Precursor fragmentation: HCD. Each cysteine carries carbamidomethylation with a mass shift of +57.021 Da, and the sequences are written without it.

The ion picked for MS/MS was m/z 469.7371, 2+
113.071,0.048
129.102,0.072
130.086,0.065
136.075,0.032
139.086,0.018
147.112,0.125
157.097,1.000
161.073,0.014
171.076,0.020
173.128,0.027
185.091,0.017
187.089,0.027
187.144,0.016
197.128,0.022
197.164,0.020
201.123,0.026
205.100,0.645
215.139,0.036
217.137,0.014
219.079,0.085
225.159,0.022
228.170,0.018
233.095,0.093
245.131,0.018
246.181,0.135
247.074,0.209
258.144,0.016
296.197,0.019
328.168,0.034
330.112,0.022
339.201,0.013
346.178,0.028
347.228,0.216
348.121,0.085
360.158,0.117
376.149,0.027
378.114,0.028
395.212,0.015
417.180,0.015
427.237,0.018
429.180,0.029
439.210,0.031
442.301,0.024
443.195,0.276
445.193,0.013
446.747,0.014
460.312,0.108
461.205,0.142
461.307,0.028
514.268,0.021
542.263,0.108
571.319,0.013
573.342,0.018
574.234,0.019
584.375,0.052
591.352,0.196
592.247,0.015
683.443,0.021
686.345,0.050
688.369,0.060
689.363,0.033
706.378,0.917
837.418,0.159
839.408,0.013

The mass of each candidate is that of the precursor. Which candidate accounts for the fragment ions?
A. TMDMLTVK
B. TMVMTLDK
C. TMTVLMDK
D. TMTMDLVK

Choose A, TMDMLTVK. How many b and y ions match? 10 for A, 4 for B, 4 for C and 5 for D.

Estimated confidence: 0.99
Assigned peaks: 129.10 -> y1-H2O; 130.09 -> y1-NH3; 147.11 -> y1; 173.13 -> int. TV-CO; 187.14 -> int. LT-CO; 197.13 -> int. LT-H2O; 201.12 -> int. TV; 205.10 -> a2; 215.14 -> int. LT; 217.14 -> int. ML-CO; 219.08 -> int. MD-CO; 228.17 -> y2-H2O; 233.10 -> b2; 245.13 -> int. ML; 246.18 -> y2; 247.07 -> int. MD; 328.17 -> int. MLT-H2O; 330.11 -> b3-H2O; 346.18 -> int. MLT; 347.23 -> y3; 348.12 -> b3; 360.16 -> int. DML; 378.11 -> int. MDM; 442.30 -> y4-H2O; 460.31 -> y4; 461.21 -> int. DMLT; 573.34 -> y5-H2O; 574.23 -> b5-H2O; 591.35 -> y5; 592.25 -> b5; 688.37 -> y6-H2O; 706.38 -> y6; 837.42 -> y7